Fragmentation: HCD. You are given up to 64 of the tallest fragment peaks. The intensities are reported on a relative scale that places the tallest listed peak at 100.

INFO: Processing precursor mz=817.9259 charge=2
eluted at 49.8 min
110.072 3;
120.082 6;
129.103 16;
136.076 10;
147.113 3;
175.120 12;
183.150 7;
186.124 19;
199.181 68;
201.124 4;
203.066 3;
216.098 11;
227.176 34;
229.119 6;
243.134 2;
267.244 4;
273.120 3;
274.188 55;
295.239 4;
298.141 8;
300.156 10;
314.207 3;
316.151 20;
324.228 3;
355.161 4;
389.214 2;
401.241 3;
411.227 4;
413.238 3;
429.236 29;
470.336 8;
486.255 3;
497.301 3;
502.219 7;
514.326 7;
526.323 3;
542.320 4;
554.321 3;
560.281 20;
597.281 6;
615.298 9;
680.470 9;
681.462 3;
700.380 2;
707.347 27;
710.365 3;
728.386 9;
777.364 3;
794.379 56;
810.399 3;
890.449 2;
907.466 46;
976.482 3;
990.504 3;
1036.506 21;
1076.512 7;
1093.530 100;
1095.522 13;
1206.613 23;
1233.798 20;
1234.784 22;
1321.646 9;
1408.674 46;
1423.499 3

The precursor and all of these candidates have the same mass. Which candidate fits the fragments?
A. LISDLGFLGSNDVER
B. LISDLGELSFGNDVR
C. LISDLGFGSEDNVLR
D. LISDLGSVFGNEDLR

B; LISDLGELSFGNDVR.

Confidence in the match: firm, 99%
Explained peaks:
120.082,immonium F
175.120,y1
199.181,a2
201.124,int. IS
203.066,int. SD
227.176,b2
229.119,int. DL
243.134,int. EL
274.188,y2
298.141,int. ISD-H2O
300.156,int. LGE
314.207,b3
316.151,int. ISD
389.214,y3
401.241,a4
411.227,b4-H2O
413.238,int. LGEL
429.236,b4
514.326,a5
542.320,b5
560.281,y5
707.347,y6
728.386,b7
794.379,y7
907.466,y8
1036.506,y9
1076.512,y10-NH3
1093.530,y10
1206.613,y11
1321.646,y12
1408.674,y13